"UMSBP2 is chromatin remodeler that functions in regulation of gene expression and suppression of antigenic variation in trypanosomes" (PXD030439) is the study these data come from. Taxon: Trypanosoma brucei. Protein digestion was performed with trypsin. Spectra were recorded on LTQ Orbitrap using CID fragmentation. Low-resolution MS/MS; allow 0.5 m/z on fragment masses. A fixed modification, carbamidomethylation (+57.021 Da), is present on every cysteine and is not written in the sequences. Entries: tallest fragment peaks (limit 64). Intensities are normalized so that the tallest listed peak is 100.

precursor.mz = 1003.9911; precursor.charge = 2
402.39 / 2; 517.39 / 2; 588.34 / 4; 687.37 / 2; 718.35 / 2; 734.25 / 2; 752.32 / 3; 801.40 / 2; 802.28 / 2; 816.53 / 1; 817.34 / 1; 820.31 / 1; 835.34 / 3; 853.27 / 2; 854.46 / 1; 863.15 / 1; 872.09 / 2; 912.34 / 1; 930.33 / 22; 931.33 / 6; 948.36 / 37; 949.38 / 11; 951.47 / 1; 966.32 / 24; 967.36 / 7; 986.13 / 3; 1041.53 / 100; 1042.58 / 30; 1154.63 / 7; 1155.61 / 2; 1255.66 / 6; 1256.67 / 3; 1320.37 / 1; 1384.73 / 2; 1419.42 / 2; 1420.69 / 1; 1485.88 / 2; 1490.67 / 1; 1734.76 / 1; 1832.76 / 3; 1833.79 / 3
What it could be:
1. TYQETETIPQEVADQVR, 99%
Mods: none | Elemental formula: C85H135N23O33 | Theoretical neutral mass: 2005.9593 Da | Precursor error: +4.2 ppm | Intensity explained: 78% | Backbone bonds with an ion: 7 of 16 | Source protein: Pyruvate, phosphate dikinase (Tb11.02.4150, Q385E1) | Protein positions: 55-71 | Species: Trypanosoma brucei | Order not fixed by the main ion series: T1-E6, P9-E11, D14-V16
Marked peaks: 588.34 is y5+, 687.37 is y6+, 734.25 is b6-H2O+, 752.32 is b6+, 835.34 is b7-H2O+, 853.27 is b7+, 854.46 is b7+ isotope, 948.36 is b8-H2O+, 966.32 is b8+, 967.36 is b8+ isotope, 1041.53 is y9+, 1042.58 is y9+ isotope, 1154.63 is y10+, 1155.61 is y10+ isotope, 1255.66 is y11+, 1256.67 is y11+ isotope, 1490.67 is b13+, 1832.76 is b16+, 1833.79 is b16+ isotope